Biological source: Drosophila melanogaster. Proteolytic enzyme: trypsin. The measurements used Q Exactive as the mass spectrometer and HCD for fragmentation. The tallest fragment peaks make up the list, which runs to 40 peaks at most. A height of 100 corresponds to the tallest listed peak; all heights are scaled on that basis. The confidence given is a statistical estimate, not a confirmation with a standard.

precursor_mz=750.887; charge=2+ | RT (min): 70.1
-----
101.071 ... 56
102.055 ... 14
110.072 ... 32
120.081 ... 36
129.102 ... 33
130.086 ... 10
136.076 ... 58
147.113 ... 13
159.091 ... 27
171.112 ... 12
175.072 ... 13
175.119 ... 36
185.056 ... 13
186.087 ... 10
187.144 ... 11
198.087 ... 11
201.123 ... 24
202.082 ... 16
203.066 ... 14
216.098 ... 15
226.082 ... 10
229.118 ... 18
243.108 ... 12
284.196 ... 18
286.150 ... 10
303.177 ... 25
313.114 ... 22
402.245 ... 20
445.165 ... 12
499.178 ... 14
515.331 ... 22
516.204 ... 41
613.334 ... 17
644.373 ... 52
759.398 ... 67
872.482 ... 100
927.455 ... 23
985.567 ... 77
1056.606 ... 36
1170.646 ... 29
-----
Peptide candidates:
1. DSQNALLDELVQR - very high, 99%
Chemical formula: C62H105N19O24; Calculated monoisotopic mass: 1499.7580 Da; Intensity explained: 71%; Bonds covered: 11 of 12; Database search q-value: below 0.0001; Precursor neutral mass: 1499.759 Da
Fragment matches:
101.071 Imm-Q
102.055 Imm-E
175.072 a2
175.119 y1
185.056 b2-H2O
186.087 int NA
198.087 int SQ-H2O
201.123 int LD-CO
203.066 b2
216.098 int SQ
229.118 int LD
243.108 int QN
286.150 y2-NH3
303.177 y2
313.114 b3-H2O
402.245 y3
445.165 b4
499.178 b5-NH3
515.331 y4
516.204 b5
644.373 y5
759.398 y6
872.482 y7
985.567 y8
1056.606 y9
1170.646 y10